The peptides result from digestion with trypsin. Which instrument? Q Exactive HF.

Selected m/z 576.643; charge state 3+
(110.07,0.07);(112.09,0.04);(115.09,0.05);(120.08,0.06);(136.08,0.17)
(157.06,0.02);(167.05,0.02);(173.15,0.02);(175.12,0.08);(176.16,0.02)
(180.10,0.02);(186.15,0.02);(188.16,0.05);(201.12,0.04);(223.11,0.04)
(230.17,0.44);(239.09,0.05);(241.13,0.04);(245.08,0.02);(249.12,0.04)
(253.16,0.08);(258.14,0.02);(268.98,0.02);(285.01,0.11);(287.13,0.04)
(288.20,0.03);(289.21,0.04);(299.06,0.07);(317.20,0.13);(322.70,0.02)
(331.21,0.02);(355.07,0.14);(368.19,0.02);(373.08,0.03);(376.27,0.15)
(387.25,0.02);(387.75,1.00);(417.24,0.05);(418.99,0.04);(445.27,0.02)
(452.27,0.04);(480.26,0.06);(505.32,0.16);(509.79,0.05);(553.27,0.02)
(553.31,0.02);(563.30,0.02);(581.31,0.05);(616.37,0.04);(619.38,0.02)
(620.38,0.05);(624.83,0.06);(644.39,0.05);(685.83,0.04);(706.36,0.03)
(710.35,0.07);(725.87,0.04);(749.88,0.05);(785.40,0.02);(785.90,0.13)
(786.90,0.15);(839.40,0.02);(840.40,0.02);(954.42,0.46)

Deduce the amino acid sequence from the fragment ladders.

Neutral mass 1726.907 Da (precursor m/z 576.643, 3+).

From the N-terminus, the b series, with one proton (1.007) as its origin:
b1 317.20: +316.19 = S with the terminal +229.16
b2 480.26: +163.06 = Y
b3 581.31: +101.05 = T
b4 710.35: +129.04 = E
b5 839.40: +129.05 = E
b6 954.42: +115.02 = D
MH+ - H2O - last b ion: 755.48 = a stretch of undetermined residues

What the steps support is [+229.1629]-SYTEED[755.48]; they leave the rest open.

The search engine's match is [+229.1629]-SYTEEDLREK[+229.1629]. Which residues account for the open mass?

The gap of 755.48 is LREK[+229.1629], calculated 755.486.
The peptide's calculated mass is 1726.914 Da.

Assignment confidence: 99%
Assigned peaks: {"376.27": "y1", "505.32": "y2", "253.16": "y2²⁺", "331.21": "y3²⁺", "387.75": "y4²⁺", "445.27": "y5²⁺", "509.79": "y6²⁺", "624.83": "y8²⁺", "706.36": "y9²⁺", "317.20": "b1", "480.26": "b2", "581.31": "b3", "710.35": "b4", "839.40": "b5", "954.42": "b6", "644.39": "y3-NH3", "322.70": "y3-NH3²⁺", "563.30": "b3-H2O", "289.21": "a1", "452.27": "a2", "553.31": "a3", "245.08": "internal ED", "112.09": "imm(R-NH3)", "136.08": "imm(Y)", "230.17": "intact tag"}